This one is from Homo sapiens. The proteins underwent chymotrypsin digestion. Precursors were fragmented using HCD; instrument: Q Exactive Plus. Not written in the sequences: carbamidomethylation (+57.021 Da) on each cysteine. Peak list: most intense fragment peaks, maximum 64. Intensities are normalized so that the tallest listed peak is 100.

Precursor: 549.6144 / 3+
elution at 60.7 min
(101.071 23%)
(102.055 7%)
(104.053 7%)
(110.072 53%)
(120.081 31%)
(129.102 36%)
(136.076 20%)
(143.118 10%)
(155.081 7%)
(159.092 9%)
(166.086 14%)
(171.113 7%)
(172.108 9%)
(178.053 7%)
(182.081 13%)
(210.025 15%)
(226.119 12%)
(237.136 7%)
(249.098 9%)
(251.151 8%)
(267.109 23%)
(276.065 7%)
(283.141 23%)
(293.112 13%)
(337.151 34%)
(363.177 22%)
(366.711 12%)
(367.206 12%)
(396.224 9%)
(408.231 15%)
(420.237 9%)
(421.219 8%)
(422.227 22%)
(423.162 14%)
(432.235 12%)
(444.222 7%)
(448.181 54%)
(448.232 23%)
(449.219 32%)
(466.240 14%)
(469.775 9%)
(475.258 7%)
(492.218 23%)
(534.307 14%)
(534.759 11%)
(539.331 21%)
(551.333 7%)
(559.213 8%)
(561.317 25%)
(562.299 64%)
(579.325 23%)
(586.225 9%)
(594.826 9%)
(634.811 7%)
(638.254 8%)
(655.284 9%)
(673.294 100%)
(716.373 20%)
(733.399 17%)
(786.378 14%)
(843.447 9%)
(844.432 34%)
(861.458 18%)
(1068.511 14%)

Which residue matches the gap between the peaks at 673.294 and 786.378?
Between the peaks lies a gap of 113.084, matching leucine or isoleucine (L/I), for which the residue mass is 113.084.

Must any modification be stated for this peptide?
None to report.

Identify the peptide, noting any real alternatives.
  QTVHLPGQLPQHEY [confident]

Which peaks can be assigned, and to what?
  673.294 y5
  562.299 b5-NH3
  448.181 y3
  110.072 imm. H
  844.432 b8-NH3
  337.151 y5²⁺
  561.317 b5-H2O
  267.109 HE internal
  492.218 PQHE internal
  579.325 b5
  283.141 PGQ internal
  448.232 b4-H2O
  101.071 a1
  363.177 PQH internal
  422.227 b8-H2O²⁺
  716.373 b7-NH3
  136.076 imm. Y
  861.458 b8
  733.399 b7
  786.378 y6
  1068.511 y9
  466.240 b4
  182.081 y1
  293.112 y2-H2O
  367.206 b7²⁺
  226.119 PQ internal
  534.759 y9²⁺
  843.447 b8-H2O
  655.284 y5-H2O
  396.224 LPGQ internal
  249.098 HE-H2O internal
  559.213 y4-NH3
  251.151 HL internal
  102.055 imm. E
  237.136 VH internal
  155.081 PG internal
  551.333 a5

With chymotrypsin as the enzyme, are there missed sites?
None.